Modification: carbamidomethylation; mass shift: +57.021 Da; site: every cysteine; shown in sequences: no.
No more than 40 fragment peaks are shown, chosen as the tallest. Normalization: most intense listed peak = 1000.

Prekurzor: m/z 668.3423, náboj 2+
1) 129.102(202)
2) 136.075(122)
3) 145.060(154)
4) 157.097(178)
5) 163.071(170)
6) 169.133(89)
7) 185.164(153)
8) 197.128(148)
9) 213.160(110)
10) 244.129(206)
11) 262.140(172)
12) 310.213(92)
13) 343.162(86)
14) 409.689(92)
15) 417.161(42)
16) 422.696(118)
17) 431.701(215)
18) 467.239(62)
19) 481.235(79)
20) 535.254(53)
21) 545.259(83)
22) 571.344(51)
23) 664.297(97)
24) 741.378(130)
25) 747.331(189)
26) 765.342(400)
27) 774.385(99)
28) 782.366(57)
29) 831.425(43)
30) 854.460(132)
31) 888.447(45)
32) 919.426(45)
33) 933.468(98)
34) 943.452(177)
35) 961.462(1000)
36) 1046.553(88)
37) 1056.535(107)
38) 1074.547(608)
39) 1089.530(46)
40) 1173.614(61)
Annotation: 961.462: b9, 1074.547: b10, 765.342: b7, 431.701: b8 2+, 244.129: y3-H2O, 129.102: int. VG-CO, 747.331: b7-H2O, 157.097: int. VG, 943.452: b9-H2O, 262.140: y3, 163.071: y2, 145.060: y2-H2O, 185.164: int. VI-CO, 197.128: int. PV, 136.075: immonium Y, 422.696: b8-H2O 2+, 213.160: int. VI, 1056.535: b10-H2O, 933.468: a9, 664.297: b6, 310.213: int. PVI, 169.133: int. PV-CO, 1046.553: a10, 481.235: b9 2+, 1173.614: b11, 535.254: b5, 571.344: y6, 417.161: int. GEET
Top hit: GYKGEETPVIVGS
Reliability: 0.99
Modified residues: none
Error: -1.3 ppm
Share of listed intensity explained: 85%
Backbone bonds with an ion: 7 of 12
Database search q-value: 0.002
From protein: Elongation factor Tu, mitochondrial (TUFM, P49411)
Measured neutral mass: 1334.670 Da
Peptide ends: one end was not made by the enzyme
Order not fixed by the main ion series: G1-E5, G12-S13

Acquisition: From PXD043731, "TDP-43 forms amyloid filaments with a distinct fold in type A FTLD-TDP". Sample source (organism): Homo sapiens. Digest: chymotrypsin. The measurements used Orbitrap Eclipse as the mass spectrometer and HCD for fragmentation.